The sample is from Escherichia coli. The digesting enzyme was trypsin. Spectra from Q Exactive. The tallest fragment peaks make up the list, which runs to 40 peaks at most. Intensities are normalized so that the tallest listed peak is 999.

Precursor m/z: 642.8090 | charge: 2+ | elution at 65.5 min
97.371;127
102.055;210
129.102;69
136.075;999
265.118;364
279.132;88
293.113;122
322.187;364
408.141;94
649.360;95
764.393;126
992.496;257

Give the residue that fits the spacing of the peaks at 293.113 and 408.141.
The distance between the peaks is 115.028, which fits the residue mass of aspartate (D), 115.027.

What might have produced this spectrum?
YEDIDVLDFR (prob. 0.99)

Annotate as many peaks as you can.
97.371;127 n/a
102.055;210 Imm-E
129.102;69 n/a
136.075;999 Imm-Y
265.118;364 a2
279.132;88 n/a
293.113;122 b2
322.187;364 y2
408.141;94 b3
649.360;95 y5
764.393;126 y6
992.496;257 y8